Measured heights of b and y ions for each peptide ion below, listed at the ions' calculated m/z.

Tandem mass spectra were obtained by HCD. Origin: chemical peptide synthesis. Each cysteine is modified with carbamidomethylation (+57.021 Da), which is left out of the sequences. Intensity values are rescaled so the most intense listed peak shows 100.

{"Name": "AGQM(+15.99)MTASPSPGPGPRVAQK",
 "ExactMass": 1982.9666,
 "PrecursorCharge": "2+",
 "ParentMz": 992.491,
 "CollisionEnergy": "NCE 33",
 "m_z": [257.124, 275.171, 346.208, 404.160, 535.200, 595.836, 636.248, 639.352, 698.431, 707.285, 725.394, 790.914, 794.317, 852.505, 864.432, 909.526, 919.438, 928.461, 956.972, 1006.579, 1093.611, 1190.664, 1277.696, 1348.733, 1449.781, 1580.821],
 "height": [17.3, 2.7, 5.3, 16.0, 6.7, 2.7, 5.3, 2.7, 5.3, 5.3, 2.7, 5.3, 6.7, 9.3, 5.3, 5.3, 2.7, 2.7, 2.7, 42.7, 8.0, 100.0, 54.7, 28.0, 18.7, 5.3],
 "annotation": ["b3", "y2", "y3", "b4", "b5", "y12^2", "b6", "y13^2", "y6", "b7", "y15^2", "y16^2", "b8", "y8", "y17^2", "y9", "b19^2", "y18^2", "y19^2", "y10", "y11", "y12", "y13", "y14", "y15", "y16"]}

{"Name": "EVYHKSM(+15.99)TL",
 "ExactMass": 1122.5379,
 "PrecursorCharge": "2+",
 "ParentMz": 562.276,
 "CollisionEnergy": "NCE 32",
 "m_z": [132.102, 229.118, 233.150, 366.689, 446.205, 448.221, 496.729, 497.755, 529.241, 595.312, 657.336, 732.371, 744.367, 891.403, 895.434, 992.451],
 "height": [17.4, 68.1, 52.2, 44.9, 11.6, 85.5, 34.8, 23.2, 21.7, 78.3, 21.7, 91.3, 10.1, 17.4, 100.0, 7.2],
 "annotation": ["y1", "b2", "y2", "y6^2", "b7^2", "y7^2", "b8^2", "y8^2", "b4", "y5", "b5", "y6", "b6", "b7", "y7", "b8"]}

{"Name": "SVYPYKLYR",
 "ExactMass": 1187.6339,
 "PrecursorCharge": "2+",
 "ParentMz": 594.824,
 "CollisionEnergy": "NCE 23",
 "m_z": [175.119, 187.108, 338.182, 350.171, 420.242, 447.224, 451.266, 501.774, 551.308, 579.361, 742.425, 839.477, 851.466, 1002.541, 1014.529],
 "height": [3.0, 22.0, 2.0, 16.0, 48.0, 2.0, 3.0, 100.0, 3.0, 5.0, 5.0, 88.0, 2.0, 29.0, 2.0],
 "annotation": ["y1", "b2", "y2", "b3", "y6^2", "b4", "y3", "y7^2", "y8^2", "y4", "y5", "y6", "b7", "y7", "b8"]}

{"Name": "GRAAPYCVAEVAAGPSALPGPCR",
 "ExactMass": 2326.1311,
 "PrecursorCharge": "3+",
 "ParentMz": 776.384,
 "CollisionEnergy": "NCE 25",
 "m_z": [293.642, 350.184, 356.204, 388.679, 429.219, 432.202, 438.213, 473.732, 477.745, 489.224, 506.256, 538.253, 541.774, 577.293, 586.277, 587.787, 623.306, 658.824, 687.335, 699.361, 770.398, 776.351, 776.401, 779.378, 814.896, 857.430, 871.438, 875.419, 946.456, 954.483, 1011.504, 1075.499, 1082.541, 1153.578, 1174.567, 1245.604, 1252.647, 1316.642, 1373.663, 1741.869],
 "height": [13.0, 1.0, 3.0, 1.0, 1.0, 3.0, 7.0, 11.0, 34.0, 4.0, 13.0, 37.0, 5.0, 3.0, 100.0, 42.0, 40.0, 23.0, 21.0, 16.0, 12.0, 6.0, 8.0, 3.0, 6.0, 5.0, 10.0, 7.0, 4.0, 68.0, 61.0, 15.0, 25.0, 14.0, 6.0, 7.0, 3.0, 12.0, 19.0, 2.0],
 "annotation": ["y5^2", "y6^2", "b4", "b7^2", "y8^2", "y3", "b8^2", "b9^2", "y9^2", "y4", "y10^2", "b10^2", "y11^2", "y12^2", "y5", "b11^2", "b12^2", "b13^2", "b14^2", "y6", "y7", "b7", "y16^2", "b16^2", "b17^2", "y8", "b18^2", "b8", "b9", "y9", "y10", "b10", "y11", "y12", "b11", "b12", "y13", "b13", "b14", "b18"]}

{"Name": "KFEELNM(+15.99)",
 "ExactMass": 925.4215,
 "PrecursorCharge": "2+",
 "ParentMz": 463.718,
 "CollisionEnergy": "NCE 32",
 "m_z": [166.053, 276.171, 280.096, 405.213, 534.256, 647.340, 761.383],
 "height": [100.0, 19.1, 42.7, 22.5, 47.2, 37.1, 11.2],
 "annotation": ["y1", "b2", "y2", "b3", "b4", "b5", "b6"]}

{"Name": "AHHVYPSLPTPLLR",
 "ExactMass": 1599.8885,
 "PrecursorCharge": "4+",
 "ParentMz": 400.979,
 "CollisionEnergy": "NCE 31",
 "m_z": [175.119, 209.103, 223.119, 249.674, 288.203, 304.651, 346.162, 353.177, 396.693, 401.287, 445.231, 453.235, 498.340, 599.388, 608.294, 696.440, 792.379, 905.463],
 "height": [23.0, 6.0, 1.0, 24.0, 14.0, 3.0, 27.0, 6.0, 8.0, 79.0, 29.0, 10.0, 100.0, 3.0, 23.0, 3.0, 11.0, 6.0],
 "annotation": ["y1", "b2", "b4^2", "y4^2", "y2", "b5^2", "b3", "b6^2", "b7^2", "y3", "b4", "b8^2", "y4", "y5", "b5", "y6", "b7", "b8"]}

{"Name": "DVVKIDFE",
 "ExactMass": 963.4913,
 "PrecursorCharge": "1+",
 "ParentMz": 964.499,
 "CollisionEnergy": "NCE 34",
 "m_z": [148.060, 215.103, 295.129, 314.171, 410.156, 442.266, 523.240, 555.350, 651.335, 670.377, 750.403, 817.445],
 "height": [3.0, 100.0, 11.0, 56.0, 3.0, 16.0, 3.0, 71.0, 43.0, 36.0, 11.0, 7.0],
 "annotation": ["y1", "b2", "y2", "b3", "y3", "b4", "y4", "b5", "y5", "b6", "y6", "b7"]}

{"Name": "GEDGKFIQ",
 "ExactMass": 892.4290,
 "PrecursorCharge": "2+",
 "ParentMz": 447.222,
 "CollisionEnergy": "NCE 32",
 "m_z": [147.076, 187.071, 260.160, 302.098, 359.120, 407.229, 487.215, 535.324, 592.345, 634.283, 707.372, 747.367],
 "height": [100.0, 68.0, 15.0, 8.0, 3.0, 5.0, 14.0, 6.0, 22.0, 31.0, 51.0, 13.0],
 "annotation": ["y1", "b2", "y2", "b3", "b4", "y3", "b5", "y4", "y5", "b6", "y6", "b7"]}

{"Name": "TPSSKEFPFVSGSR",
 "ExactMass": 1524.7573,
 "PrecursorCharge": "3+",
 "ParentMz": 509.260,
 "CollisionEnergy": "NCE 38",
 "m_z": [175.119, 199.108, 262.151, 286.140, 319.172, 375.201, 406.204, 437.719, 448.735, 501.267, 505.273, 511.253, 577.304, 630.309, 652.341, 664.336, 676.330, 749.394, 777.378, 874.430, 896.462, 1021.499, 1025.505],
 "height": [14.0, 13.0, 4.0, 2.0, 17.0, 8.0, 100.0, 4.0, 2.0, 4.0, 78.0, 7.0, 2.0, 6.0, 43.0, 2.0, 10.0, 46.0, 8.0, 1.0, 13.0, 3.0, 9.0],
 "annotation": ["y1", "b2", "y2", "b3", "y3", "y7^2", "y4", "b8^2", "y8^2", "b5", "y5", "b9^2", "y10^2", "b6", "y6", "y12^2", "b13^2", "y7", "b7", "b8", "y8", "b9", "y9"]}